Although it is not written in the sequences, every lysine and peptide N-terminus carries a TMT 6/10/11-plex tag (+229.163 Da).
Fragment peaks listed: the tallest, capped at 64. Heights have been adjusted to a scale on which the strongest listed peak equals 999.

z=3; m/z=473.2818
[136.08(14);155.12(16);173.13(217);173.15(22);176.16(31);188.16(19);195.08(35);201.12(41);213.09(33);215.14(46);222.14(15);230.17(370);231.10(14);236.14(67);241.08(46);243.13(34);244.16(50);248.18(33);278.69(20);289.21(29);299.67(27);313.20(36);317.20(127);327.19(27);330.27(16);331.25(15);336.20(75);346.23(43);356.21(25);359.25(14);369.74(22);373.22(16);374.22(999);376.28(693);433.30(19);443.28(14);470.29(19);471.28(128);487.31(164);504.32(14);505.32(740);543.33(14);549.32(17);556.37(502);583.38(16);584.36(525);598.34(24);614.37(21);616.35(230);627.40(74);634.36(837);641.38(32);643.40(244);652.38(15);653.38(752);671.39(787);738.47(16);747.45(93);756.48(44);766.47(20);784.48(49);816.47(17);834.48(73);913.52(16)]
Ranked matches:
1. SGPISIEEK (0.99)
Formula: C57[13C]8H110N12[15N]2O20; Calculated mass: 1416.8230 Da; Precursor error: +0.4 ppm; Explained intensity: 90%; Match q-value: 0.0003; Source protein: Microtubule-associated protein futsch (futsch, Q9W596); Protein positions: 4414-4422; Protein's organism: Drosophila melanogaster
Ions assigned:
* 374.22 = b2
* 634.36 = y3
* 671.39 = b5
* 653.38 = b5-H2O
* 505.32 = y2
* 376.28 = y1
* 584.36 = b4
* 556.37 = a4
* 230.17 = intact tag
* 643.40 = a5
* 616.35 = y3-H2O
* 173.13 = internal-IS-CO
* 487.31 = y2-H2O
* 471.28 = b3
* 317.20 = b1
* 747.45 = y4
* 834.48 = y5
* 244.16 = y2-H2O++
* 784.48 = b6
* 215.14 = internal-IE-CO
* 756.48 = a6
* 346.23 = a2
* 201.12 = internal-IS
* 243.13 = internal-IE
* 289.21 = a1
* 356.21 = b2-H2O
* 766.47 = b6-H2O
* 816.47 = y5-H2O
* 913.52 = b7
* 443.28 = a3
* 359.25 = y1-NH3

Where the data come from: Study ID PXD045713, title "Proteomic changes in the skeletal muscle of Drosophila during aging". Origin (species): Drosophila melanogaster. Sample details: run type: fraction series; strain: w1118; material: thorax (skeletal muscle), male; mixed conditions: age 1 week and 8 weeks; fraction: 13. Digestion protease: trypsin. Spectra were recorded on Orbitrap Fusion using HCD fragmentation.